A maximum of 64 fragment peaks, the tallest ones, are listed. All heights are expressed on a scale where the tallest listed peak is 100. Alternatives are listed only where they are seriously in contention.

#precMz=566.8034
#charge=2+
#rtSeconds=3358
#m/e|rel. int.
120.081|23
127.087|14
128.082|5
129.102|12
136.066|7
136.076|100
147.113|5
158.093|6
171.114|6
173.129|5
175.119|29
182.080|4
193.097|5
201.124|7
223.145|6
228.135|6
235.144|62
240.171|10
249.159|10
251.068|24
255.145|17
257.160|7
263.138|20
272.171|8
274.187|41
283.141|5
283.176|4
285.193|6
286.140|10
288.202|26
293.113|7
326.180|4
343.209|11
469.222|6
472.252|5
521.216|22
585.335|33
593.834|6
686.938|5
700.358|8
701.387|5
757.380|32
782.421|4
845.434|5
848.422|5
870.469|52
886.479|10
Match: VYLGDIEAPR
Assignment confidence: 99%
Modified residues: none
Precursor mass error: -0.2 ppm
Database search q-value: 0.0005
Protein match: phenylalanine--tRNA ligase (PTSG_03638, F2U661)
Location: 77-86
Taxon: Salpingoeca rosetta
Measured neutral mass: 1131.592 Da
Assigned peaks: 136.08 Imm-Y, 235.14 a2, 870.47 y8, 585.34 y5, 757.38 y7, 175.12 y1, 263.14 b2, 255.15 y2-17, 343.21 y3, 286.14 int. LGD, 700.36 y6, 272.17 y2, 158.09 y1-17, 171.11 int. LG, 472.25 y4, 326.18 y3-17

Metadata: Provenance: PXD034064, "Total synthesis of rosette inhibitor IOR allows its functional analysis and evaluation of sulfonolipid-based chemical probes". Photoaffinity probe (7.5 µM) labelling with UV crosslinking, then click chemistry to biotin-TAMRA. Streptavidin enrichment with on-bead trypsin/Lys-C digestion, or in-gel digestion. Nano-LC on a 50 cm C18 column, DDA on Q Exactive Plus/HF. Enzyme used for proteolysis: trypsin.